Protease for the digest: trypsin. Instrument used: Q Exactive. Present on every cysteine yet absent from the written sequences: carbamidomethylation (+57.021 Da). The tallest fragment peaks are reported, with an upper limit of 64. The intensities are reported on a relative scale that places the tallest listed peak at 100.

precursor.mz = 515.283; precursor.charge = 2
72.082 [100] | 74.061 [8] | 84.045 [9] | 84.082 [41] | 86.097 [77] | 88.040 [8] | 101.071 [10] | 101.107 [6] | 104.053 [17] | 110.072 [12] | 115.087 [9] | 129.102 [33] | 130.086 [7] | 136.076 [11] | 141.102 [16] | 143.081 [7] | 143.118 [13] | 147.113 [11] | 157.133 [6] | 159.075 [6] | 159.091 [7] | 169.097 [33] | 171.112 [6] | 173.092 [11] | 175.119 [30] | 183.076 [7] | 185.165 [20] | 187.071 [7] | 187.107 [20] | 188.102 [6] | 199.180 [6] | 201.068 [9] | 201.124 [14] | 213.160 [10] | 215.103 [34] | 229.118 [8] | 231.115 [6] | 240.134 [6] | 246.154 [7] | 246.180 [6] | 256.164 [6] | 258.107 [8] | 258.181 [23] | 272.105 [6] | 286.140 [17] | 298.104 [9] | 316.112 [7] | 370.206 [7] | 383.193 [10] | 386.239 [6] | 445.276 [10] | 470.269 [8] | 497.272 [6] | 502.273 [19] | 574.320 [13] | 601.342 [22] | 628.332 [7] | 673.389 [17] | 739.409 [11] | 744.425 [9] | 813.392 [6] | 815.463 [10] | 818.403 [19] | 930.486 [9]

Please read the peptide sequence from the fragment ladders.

For precursor m/z 515.283 and charge 2+: neutral mass 1028.551 Da.

Starting from water plus a proton (19.018), the y series reads from the C-terminus:
y1 147.113: +128.095 = K
y2 246.180: +99.067 = V
y4 445.276: +199.096 = a gap that fits A + Q (order open)
y5 574.320: +129.044 = E
y6 673.389: +99.069 = V
y7 744.425: +71.036 = A
y8 815.463: +71.038 = A
y9 930.486: +115.023 = D
From the last y ion to the intact peptide (MH+): 99.07 = V

b series, N-terminal end first, starting from the mass of a proton (1.007):
b2 215.103: +214.096 = a gap that fits D + V (order open)
b3 286.140: +71.037 = A

Together the steps give VDAAVE<199.096>VK, with each open stretch written as its mass.

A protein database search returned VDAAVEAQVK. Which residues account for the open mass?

AQ weighs 199.096, for the gap of 199.096.
Peptide mass: 1028.550 Da (calculated).

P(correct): 0.99
Fragment ions: imm V = 72.08; imm E-H2O = 84.05; imm K-NH3 = 84.08; imm D = 88.04; imm Q = 101.07; imm K = 101.11; y_1-H2O = 129.10; y_1-NH3 = 130.09; y_1 = 147.11; a_2 = 187.11; b_2 = 215.10; y_2 = 246.18; int(DAA) = 258.11; b_3 = 286.14; y_4 = 445.28; y_5 = 574.32; y_6 = 673.39; y_7 = 744.43; y_8 = 815.46; y_9 = 930.49